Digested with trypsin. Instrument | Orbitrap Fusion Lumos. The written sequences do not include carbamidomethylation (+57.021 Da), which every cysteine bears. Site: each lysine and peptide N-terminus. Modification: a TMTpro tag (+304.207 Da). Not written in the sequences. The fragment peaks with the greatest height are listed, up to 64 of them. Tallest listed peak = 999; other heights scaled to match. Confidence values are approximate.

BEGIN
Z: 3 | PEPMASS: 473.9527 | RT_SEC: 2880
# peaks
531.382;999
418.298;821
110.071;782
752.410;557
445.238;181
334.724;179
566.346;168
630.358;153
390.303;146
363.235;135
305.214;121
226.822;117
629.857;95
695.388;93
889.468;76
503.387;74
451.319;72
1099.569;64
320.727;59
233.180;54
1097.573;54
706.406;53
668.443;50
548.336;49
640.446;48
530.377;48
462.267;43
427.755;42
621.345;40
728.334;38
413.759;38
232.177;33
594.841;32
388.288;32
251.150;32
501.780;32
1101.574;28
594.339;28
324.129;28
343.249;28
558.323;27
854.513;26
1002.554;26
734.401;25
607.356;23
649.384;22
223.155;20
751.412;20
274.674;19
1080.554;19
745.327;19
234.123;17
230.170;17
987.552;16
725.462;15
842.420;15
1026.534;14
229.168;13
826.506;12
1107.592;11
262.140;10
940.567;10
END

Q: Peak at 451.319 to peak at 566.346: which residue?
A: gap=115.027; residue=serine (S) with formylation; residue mass=115.027

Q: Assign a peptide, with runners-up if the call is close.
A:
1) LLHGES(fo)K: 90%

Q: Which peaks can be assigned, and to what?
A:
451.32  y1
566.35  y2
695.39  y3
752.41  y4
889.47  y5
445.24  y5^2+
1002.55  y6
501.78  y6^2+
418.30  b1
531.38  b2
668.44  b3
334.72  b3^2+
725.46  b4
363.24  b4^2+
854.51  b5
427.76  b5^2+
548.34  y2-H2O
274.67  y2-H2O^2+
734.40  y4-H2O
390.30  a1
503.39  a2
640.45  a3
826.51  a5
223.16  internal LH-CO
251.15  internal LH
324.13  internal HGE
110.07  Imm-H
305.21  tag ion

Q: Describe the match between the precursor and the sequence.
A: -1.1 ppm, based on a calculated m/z of 473.9532.